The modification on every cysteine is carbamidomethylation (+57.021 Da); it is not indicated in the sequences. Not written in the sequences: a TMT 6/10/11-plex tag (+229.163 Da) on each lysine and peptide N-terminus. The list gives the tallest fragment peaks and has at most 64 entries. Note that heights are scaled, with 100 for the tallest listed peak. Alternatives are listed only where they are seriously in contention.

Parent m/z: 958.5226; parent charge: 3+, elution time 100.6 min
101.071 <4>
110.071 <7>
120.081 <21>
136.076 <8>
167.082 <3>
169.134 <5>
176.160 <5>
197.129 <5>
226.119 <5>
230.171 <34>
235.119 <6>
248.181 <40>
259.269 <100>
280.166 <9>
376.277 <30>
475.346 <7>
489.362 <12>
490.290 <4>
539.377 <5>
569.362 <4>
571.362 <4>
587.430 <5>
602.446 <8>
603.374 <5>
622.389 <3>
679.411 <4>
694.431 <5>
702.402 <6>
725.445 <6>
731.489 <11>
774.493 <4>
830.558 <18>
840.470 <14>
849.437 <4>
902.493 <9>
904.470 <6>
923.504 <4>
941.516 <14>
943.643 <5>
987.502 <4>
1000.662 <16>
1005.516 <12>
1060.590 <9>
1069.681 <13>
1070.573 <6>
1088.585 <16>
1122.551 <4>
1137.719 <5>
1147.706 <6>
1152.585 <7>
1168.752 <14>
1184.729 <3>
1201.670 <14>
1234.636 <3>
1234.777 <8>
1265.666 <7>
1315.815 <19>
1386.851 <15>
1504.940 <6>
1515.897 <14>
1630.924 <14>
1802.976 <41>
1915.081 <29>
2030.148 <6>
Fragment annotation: 376.277 is y1, 475.346 is y2, 774.493 is y5, 702.402 is b5, 849.437 is b6, 1234.636 is b10, 101.071 is imm(Q), 120.081 is imm(F), 136.076 is imm(Y), 230.171 is intact tag
Best match: NTVSAM[Oxidation]QSGILFGYVGQ[Deamidated]VEGIVK at M+1 [long shot]; else NTVSAM[Oxidation]Q[Deamidated]SGILFGYVGQVEGIVK at M+1 [long shot]
Observed mass: 2872.546 Da (M+1 peak)

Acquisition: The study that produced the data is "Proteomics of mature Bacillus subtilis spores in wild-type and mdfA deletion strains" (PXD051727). This sample is of Bacillus subtilis PY79 origin. Sample details: strain: PY79; material: mature spores; extract: high pH reversed-phase peptide fraction; fraction: 6. The protease here was trypsin. The peptides were measured on Orbitrap Fusion.